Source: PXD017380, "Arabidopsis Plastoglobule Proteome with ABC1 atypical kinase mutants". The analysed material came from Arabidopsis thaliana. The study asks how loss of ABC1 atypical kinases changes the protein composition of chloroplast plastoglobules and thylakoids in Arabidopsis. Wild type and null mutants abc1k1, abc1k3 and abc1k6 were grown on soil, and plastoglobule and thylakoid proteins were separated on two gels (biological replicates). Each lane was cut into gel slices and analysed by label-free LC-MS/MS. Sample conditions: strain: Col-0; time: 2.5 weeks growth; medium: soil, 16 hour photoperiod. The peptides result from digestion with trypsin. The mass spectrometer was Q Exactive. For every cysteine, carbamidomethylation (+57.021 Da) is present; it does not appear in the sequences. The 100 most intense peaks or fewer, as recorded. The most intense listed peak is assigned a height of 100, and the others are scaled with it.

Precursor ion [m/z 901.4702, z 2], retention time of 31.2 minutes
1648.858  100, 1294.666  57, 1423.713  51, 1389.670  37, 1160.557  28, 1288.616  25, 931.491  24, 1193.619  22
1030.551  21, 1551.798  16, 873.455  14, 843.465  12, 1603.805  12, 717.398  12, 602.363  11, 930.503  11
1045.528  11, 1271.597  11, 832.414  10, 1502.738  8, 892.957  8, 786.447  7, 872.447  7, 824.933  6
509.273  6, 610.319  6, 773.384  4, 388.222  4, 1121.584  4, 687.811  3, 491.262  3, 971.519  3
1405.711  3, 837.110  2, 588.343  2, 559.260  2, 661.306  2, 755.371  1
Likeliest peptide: VVTLTQDDSGPTTVNVR
Confidence: firm, 99%
Formula: C75H128N22O29
Theoretical neutral mass: 1800.9218 Da
Mass error: +2.3 ppm
Intensity explained: 32%
Bond coverage: 10 of 16
Observed mass: 1800.926 Da
Specificity: one end was not made by the enzyme
Order taken from the database: P11-T12, T13-R17
Peak assignments: 1389.67 -> y13 | 1160.56 -> y11 | 1288.62 -> y12 | 843.47 -> y8 | 1603.81 -> y15 | 930.50 -> y9 | 1045.53 -> y10 | 1271.60 -> y12-17 | 1502.74 -> y14 | 892.96 -> precursor-17^2 | 786.45 -> y7 | 872.45 -> b8 | 588.34 -> y5